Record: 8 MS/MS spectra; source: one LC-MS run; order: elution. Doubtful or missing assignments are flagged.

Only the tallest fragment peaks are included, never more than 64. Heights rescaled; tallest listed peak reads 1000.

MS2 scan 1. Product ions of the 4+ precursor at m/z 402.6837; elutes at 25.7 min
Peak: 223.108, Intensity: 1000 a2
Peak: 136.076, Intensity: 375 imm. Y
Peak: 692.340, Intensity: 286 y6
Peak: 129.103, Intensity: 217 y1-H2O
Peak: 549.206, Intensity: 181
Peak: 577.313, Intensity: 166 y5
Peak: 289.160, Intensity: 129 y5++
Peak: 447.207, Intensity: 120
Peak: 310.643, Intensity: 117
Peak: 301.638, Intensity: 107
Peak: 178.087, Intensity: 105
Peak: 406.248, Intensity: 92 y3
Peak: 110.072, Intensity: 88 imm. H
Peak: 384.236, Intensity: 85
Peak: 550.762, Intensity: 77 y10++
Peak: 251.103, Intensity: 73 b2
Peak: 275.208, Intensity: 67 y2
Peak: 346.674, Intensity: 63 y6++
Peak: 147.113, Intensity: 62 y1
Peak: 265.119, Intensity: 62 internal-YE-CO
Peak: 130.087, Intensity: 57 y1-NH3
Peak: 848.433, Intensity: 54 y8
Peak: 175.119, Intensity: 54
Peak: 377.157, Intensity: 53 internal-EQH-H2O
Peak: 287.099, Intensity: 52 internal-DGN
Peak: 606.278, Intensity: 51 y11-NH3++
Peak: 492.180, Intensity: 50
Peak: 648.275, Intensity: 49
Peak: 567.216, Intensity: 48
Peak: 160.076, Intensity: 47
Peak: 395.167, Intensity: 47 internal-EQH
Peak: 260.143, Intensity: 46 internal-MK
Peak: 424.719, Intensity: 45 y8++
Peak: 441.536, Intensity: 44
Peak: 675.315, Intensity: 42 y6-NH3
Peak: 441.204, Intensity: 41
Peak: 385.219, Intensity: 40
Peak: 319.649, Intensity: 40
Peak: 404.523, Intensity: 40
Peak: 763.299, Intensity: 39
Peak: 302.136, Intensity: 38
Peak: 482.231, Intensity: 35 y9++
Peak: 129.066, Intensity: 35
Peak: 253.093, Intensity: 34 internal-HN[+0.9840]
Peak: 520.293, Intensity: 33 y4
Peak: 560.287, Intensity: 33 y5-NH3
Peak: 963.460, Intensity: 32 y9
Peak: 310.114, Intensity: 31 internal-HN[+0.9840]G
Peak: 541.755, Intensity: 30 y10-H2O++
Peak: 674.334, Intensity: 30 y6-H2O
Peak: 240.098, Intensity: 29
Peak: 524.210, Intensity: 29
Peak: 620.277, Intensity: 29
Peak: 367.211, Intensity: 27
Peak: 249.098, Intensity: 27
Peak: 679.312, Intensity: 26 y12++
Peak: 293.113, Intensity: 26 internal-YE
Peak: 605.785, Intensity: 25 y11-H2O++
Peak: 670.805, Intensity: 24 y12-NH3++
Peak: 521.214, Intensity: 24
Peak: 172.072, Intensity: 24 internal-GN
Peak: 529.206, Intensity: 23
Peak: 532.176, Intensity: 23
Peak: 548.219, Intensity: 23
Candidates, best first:
1) SYEQHN[+0.9840]GVDGNMKK, probability 0.99
PTMs: deamidation on N6; Matched intensity: 70%; Backbone bonds with an ion: 10 of 13

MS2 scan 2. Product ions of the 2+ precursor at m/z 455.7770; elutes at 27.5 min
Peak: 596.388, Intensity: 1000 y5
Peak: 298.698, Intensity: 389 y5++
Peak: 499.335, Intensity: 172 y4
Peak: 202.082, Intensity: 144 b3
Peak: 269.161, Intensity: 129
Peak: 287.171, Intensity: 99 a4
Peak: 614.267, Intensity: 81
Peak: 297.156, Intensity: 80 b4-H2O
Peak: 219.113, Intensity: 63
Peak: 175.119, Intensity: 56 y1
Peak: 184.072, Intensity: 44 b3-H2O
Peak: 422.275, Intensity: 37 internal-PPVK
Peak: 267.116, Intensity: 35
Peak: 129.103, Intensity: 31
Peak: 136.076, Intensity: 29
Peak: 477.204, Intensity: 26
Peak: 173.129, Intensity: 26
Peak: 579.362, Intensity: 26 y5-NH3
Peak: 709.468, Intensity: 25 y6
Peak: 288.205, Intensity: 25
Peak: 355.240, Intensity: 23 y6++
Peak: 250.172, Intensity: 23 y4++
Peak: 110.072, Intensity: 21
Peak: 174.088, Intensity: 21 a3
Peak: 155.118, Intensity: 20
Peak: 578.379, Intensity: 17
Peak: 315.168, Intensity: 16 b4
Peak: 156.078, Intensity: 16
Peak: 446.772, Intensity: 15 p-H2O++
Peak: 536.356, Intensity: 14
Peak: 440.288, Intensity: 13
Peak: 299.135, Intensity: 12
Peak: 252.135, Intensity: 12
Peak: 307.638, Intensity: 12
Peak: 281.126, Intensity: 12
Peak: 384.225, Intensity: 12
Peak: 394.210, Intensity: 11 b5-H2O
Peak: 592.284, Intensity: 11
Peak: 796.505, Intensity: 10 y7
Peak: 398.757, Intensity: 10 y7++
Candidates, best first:
1) GGSLPPVKR, probability 0.99
PTMs: none; Matched intensity: 78%; Backbone bonds with an ion: 5 of 8

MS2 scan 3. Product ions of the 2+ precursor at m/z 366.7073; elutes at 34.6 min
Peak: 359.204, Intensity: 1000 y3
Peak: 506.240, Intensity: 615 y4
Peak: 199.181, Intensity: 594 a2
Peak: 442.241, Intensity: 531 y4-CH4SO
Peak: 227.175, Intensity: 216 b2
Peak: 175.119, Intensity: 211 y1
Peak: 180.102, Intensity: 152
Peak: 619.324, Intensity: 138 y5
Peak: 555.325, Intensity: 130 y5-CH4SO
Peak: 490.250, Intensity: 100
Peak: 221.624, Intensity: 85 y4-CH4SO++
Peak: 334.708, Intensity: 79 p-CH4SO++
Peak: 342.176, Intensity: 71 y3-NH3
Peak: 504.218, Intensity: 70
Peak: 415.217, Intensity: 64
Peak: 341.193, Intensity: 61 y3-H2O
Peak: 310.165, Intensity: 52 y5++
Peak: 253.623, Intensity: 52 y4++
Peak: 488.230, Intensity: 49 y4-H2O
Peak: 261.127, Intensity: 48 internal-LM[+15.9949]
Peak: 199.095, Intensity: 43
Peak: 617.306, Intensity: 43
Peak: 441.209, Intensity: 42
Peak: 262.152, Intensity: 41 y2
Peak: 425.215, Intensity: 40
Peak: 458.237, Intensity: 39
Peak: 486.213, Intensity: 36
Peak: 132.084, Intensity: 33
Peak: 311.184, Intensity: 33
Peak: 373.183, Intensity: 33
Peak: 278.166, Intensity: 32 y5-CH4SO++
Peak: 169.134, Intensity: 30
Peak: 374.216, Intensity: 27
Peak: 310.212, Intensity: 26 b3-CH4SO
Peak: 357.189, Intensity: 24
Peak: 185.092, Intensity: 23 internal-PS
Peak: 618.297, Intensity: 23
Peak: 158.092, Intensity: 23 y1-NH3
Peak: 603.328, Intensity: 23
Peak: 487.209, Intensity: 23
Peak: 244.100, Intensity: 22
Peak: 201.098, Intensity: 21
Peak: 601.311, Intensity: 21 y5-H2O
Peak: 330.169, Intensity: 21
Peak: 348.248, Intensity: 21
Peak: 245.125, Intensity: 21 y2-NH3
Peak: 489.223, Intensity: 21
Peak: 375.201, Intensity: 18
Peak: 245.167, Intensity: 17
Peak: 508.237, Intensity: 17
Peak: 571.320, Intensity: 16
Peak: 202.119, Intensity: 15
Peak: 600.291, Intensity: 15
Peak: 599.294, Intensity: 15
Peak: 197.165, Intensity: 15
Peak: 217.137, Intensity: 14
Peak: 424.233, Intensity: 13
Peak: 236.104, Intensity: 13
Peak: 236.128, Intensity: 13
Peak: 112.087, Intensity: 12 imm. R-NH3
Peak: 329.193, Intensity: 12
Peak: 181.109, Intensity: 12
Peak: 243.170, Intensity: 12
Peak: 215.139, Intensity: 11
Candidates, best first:
1) LLM[+15.9949]PSR, probability 0.99
PTMs: oxidation on M3; Matched intensity: 77%; Backbone bonds with an ion: 5 of 5

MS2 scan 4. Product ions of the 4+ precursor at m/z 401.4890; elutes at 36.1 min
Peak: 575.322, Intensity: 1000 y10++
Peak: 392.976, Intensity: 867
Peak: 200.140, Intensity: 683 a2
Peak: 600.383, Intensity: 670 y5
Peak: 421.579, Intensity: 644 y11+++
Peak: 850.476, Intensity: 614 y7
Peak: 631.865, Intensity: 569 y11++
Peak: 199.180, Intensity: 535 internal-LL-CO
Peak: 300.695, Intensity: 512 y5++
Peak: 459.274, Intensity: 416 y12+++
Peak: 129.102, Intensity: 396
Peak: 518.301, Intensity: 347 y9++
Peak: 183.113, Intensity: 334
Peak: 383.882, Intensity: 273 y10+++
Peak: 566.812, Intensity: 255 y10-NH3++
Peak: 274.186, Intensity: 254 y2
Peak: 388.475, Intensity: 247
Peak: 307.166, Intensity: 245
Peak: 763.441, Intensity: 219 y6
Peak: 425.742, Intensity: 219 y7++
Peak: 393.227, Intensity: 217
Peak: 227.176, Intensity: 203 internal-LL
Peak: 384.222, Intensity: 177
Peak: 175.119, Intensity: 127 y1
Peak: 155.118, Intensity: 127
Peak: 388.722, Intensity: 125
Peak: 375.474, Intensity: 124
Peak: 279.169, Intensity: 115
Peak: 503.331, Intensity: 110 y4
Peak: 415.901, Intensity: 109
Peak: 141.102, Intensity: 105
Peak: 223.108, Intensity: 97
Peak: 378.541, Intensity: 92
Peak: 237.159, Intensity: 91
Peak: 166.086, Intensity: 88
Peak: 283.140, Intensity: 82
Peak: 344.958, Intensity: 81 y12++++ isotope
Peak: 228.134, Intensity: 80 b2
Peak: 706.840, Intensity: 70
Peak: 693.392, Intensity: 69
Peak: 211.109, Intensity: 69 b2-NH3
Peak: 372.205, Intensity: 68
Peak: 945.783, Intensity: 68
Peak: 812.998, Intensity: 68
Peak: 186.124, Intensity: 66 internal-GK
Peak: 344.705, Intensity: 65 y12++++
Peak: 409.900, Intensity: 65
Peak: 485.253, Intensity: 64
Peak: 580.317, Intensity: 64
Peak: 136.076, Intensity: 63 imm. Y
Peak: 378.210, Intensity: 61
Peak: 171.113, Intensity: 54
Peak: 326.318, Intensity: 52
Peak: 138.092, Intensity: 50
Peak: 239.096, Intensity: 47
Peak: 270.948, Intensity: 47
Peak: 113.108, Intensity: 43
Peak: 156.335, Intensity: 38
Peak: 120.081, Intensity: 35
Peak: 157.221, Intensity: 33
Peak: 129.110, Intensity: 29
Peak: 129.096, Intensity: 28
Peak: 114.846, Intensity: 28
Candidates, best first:
1) NLLLNGKSYPTKVR, probability 0.99
PTMs: none; Matched intensity: 63%; Backbone bonds with an ion: 10 of 13

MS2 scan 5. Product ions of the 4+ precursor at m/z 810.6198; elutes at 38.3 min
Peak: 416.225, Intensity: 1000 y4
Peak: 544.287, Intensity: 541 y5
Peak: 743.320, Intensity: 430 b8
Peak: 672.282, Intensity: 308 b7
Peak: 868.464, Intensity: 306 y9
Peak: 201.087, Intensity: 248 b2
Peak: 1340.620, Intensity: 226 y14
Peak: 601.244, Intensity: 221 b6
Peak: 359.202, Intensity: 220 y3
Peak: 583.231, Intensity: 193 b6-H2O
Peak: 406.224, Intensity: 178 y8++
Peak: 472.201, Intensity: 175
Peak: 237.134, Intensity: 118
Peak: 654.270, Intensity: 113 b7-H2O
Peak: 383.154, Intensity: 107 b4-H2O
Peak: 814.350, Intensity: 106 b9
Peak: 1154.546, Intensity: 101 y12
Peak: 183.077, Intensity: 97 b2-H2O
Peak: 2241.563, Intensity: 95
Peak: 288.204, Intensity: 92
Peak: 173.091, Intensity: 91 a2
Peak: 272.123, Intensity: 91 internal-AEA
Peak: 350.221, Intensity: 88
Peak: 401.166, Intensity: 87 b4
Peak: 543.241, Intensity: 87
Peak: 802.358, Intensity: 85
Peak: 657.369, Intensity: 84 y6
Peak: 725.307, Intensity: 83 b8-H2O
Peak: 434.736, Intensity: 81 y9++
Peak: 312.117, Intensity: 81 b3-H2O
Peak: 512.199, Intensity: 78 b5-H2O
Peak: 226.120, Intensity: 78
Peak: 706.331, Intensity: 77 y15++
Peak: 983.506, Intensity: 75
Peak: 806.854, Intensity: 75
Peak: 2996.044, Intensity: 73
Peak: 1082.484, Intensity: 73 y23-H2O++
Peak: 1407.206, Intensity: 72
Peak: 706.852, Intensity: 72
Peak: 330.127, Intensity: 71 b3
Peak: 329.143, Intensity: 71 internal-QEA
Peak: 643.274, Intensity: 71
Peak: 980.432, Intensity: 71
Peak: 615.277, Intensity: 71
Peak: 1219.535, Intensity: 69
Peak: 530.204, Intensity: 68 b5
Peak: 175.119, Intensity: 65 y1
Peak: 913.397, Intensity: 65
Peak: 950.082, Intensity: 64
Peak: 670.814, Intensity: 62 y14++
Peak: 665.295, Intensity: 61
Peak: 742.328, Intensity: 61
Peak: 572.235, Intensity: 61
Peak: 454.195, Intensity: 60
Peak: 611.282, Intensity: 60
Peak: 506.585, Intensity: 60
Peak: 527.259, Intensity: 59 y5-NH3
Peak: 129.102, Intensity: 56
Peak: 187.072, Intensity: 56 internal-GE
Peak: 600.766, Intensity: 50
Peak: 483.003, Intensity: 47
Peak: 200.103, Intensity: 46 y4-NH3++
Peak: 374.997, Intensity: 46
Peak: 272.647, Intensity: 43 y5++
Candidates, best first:
1) EAEAEAAAAGGEQEAQATAAAGEGDNGPGLQGPSR picked at isotope +1, probability 0.90
PTMs: none; Matched intensity: 73%; Backbone bonds with an ion: 18 of 34

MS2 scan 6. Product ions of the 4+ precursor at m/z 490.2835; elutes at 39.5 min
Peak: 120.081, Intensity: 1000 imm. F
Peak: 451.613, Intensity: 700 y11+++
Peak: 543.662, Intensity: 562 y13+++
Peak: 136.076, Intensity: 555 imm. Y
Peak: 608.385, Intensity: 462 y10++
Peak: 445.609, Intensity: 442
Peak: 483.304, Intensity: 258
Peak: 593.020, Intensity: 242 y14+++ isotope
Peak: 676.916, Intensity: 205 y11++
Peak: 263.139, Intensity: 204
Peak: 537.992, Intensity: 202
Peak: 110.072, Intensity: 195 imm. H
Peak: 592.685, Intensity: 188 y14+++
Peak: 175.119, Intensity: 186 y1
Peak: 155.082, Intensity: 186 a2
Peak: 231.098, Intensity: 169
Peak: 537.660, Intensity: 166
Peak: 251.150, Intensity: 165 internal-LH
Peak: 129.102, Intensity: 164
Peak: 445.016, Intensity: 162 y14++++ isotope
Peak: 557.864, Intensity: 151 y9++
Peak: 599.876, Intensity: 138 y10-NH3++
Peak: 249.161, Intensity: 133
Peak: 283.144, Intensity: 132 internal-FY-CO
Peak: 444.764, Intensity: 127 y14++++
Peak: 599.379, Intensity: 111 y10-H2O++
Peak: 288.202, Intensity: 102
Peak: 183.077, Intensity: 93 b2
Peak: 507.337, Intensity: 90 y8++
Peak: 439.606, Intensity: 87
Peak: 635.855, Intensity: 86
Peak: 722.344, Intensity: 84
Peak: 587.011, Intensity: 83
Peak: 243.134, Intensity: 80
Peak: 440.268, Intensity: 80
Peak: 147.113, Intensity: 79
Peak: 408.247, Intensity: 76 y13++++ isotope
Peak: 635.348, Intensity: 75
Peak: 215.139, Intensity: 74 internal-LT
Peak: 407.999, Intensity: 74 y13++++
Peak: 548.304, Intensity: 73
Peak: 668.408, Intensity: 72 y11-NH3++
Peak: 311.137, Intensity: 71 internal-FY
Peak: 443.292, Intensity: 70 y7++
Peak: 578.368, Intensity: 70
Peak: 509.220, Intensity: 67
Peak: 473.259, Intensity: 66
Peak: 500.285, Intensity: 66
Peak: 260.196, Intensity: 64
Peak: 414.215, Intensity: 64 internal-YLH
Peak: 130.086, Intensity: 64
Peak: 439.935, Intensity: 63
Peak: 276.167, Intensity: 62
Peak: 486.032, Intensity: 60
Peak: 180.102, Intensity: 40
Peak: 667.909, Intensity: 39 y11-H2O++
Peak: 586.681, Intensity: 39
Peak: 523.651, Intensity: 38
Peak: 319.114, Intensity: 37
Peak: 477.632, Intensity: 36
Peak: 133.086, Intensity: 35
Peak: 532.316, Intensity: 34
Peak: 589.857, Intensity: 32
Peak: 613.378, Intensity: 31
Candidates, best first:
1) [-17.0265]-QAFYLHTTKLTRIARR, probability 0.99
PTMs: cyclisation to pyroglutamate on the N-terminus; Matched intensity: 64%; Backbone bonds with an ion: 8 of 15

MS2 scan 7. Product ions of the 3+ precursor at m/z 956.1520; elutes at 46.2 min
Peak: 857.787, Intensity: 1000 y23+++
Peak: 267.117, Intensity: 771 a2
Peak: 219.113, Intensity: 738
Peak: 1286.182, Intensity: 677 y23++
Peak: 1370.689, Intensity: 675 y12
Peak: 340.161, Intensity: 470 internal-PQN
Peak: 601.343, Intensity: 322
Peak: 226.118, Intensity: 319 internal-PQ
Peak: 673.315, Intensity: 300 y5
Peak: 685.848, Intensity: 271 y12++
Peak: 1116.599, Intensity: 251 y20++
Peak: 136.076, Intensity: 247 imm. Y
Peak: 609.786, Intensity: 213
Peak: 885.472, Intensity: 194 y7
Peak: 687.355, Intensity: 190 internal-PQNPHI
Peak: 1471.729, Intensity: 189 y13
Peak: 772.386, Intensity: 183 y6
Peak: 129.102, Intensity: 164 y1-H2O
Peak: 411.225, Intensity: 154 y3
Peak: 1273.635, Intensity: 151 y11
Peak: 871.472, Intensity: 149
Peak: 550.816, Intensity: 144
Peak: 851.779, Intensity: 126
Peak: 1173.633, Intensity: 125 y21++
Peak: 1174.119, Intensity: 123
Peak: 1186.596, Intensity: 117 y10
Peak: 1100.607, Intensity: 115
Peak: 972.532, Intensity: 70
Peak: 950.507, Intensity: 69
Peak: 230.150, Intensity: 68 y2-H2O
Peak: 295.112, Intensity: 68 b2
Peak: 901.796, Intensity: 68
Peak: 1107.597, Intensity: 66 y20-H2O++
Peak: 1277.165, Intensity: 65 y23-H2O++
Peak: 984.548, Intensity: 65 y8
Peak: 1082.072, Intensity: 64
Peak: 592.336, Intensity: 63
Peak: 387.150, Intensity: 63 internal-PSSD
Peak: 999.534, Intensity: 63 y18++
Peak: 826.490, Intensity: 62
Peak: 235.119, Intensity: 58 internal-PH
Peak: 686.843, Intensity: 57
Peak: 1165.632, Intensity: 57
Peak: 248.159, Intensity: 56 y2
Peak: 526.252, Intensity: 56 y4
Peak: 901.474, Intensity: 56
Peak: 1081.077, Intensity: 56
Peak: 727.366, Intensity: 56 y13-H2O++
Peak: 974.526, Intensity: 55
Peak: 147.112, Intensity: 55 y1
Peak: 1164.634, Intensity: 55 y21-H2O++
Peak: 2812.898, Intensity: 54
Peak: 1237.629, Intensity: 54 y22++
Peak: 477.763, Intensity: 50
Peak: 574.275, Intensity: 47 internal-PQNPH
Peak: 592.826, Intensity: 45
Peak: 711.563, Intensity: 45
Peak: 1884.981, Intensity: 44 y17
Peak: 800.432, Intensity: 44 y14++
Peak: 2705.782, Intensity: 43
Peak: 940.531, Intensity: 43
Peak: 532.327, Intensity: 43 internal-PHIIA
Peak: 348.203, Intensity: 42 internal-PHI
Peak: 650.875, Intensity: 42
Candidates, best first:
1) YMPQNPHIIATKTPSSDVLVFDYTK picked at isotope +1, probability 0.75
2) YMPQN[+0.9840]PHIIATKTPSSDVLVFDYTK, probability 0.10
3) none of these, probability 0.15

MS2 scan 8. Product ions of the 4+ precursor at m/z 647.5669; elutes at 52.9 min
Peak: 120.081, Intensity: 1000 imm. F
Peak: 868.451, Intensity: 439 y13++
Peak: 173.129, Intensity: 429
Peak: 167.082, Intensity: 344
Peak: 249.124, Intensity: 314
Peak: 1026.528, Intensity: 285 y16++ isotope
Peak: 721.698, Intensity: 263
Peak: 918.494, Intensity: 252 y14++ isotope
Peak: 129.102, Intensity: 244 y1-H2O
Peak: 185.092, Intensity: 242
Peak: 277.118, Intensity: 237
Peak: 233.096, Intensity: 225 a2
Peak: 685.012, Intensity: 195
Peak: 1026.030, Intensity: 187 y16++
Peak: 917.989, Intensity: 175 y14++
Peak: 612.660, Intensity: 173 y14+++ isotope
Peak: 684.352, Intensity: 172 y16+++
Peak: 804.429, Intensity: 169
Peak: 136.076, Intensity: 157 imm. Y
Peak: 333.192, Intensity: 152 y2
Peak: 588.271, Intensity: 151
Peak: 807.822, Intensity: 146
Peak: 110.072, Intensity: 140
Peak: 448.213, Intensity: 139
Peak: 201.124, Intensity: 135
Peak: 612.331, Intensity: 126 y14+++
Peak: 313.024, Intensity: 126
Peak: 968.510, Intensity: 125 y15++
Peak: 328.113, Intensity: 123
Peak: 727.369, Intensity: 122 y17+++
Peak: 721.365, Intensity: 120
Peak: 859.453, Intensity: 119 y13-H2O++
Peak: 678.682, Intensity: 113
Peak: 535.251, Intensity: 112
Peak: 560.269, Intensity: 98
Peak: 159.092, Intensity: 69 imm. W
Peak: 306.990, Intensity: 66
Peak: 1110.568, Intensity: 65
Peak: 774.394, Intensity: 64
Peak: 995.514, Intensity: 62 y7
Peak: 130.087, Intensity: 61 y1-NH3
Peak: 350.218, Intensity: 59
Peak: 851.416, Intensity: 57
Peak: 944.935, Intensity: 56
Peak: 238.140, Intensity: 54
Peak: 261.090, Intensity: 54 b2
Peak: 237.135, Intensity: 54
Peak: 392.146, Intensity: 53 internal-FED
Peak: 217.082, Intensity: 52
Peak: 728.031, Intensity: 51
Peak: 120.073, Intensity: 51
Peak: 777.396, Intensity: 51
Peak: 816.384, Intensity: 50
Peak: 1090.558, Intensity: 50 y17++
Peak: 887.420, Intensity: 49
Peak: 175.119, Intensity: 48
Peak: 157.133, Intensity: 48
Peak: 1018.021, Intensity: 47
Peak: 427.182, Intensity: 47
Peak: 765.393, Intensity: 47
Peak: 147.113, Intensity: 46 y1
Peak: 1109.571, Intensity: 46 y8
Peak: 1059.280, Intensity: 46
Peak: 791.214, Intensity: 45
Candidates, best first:
1) EMFEDTVEERVINEEYKIWK, probability 0.99
PTMs: none; Matched intensity: 48%; Backbone bonds with an ion: 10 of 19

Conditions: Organism of origin: Homo sapiens. Proteolytic enzyme: trypsin. Fragmentation type: HCD.